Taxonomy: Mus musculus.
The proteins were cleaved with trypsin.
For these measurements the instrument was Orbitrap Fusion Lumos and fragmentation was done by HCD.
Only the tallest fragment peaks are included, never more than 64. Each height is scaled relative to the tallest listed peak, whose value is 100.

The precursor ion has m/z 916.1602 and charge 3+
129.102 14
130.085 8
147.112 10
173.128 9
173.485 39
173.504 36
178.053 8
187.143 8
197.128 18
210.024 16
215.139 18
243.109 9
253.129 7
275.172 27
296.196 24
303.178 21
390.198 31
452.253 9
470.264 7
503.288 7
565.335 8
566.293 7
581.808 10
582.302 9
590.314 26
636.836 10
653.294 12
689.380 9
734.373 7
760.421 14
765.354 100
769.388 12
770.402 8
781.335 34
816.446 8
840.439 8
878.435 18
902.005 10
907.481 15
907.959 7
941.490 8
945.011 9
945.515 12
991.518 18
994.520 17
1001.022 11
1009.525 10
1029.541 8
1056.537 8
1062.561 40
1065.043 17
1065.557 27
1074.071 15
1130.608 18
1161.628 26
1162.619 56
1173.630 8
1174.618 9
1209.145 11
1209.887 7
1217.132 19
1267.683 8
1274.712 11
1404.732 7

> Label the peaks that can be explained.
  1162.619 y12
  390.198 y4
  1065.557 y11
  275.172 y3
  590.314 y6
  296.196 b3-H2O
  1217.132 y24^2
  197.128 b2-H2O
  215.139 b2
  994.520 y10
  1065.043 y21-NH3^2
  907.481 y9
  129.102 y1-H2O
  760.421 y8
  945.515 y19^2 isotope
  1001.022 y20-NH3^2
  581.808 y12^2
  1009.525 y20^2
  147.112 y1
  636.836 y13-H2O^2
  243.109 int. NQ
  945.011 y19^2
  689.380 y7
  1029.541 b20^2
  1173.630 y23^2
  187.143 a2
  816.446 y16^2
  840.439 b8-H2O
  130.085 y1-NH3
  1404.732 y14
  470.264 b5-H2O
  503.288 y5

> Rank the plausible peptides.
LTVSSLQESGLKVNQPASFAVSLN(+0.98)GAK
Assignment confidence: confident, 99%
Also possible: none in contention

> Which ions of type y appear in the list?
y1, y3, y4, y5, y6, y7, y8, y9, y10, y11, y12, y14, y16, y19, y20, y23 and y24.

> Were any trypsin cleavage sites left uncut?
1, namely after K12.